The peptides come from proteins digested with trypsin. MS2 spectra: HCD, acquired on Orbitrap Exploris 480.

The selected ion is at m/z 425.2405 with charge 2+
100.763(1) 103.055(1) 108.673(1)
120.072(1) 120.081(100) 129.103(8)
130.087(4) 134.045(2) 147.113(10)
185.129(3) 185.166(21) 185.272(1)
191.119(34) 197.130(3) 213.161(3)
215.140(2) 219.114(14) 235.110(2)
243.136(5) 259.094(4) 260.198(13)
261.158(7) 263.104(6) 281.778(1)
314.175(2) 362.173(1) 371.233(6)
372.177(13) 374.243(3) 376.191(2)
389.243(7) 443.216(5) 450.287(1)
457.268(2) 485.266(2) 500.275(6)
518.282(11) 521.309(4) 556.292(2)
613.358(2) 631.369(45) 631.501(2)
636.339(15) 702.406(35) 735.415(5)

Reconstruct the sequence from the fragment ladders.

The precursor has m/z 425.2405 and charge 2+, which gives a neutral mass of 848.466 Da.

y ladder, read from the C-terminal end, beginning with water plus a proton (19.018):
y1 147.113: +128.095 = K
y2 260.198: +113.085 = L/I
y3 389.243: +129.045 = E
y4 518.282: +129.039 = E
y5 631.369: +113.087 = L/I
y6 702.406: +71.037 = A
What remains between the final y ion and the whole peptide (MH+)? 147.07 = F

Result: FALEELK, 848.464 Da (calculated). The steps do not tell L from I, so the letters chosen there are not shown by the ladders.

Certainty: 0.99
Fragment matches:
* 147.113 = y1
* 260.198 = y2
* 389.243 = y3
* 518.282 = y4
* 631.369 = y5
* 702.406 = y6
* 219.114 = b2
* 129.103 = y1-18
* 130.087 = y1-17
* 371.233 = y3-18
* 500.275 = y4-18
* 613.358 = y5-18
* 191.119 = a2
* 185.129 = int AL
* 215.140 = int LE-28
* 243.136 = int LE
* 259.094 = int EE
* 314.175 = int ALE
* 372.177 = int LEE
* 443.216 = int ALEE
* 485.266 = int LEEL
* 120.081 = immonium F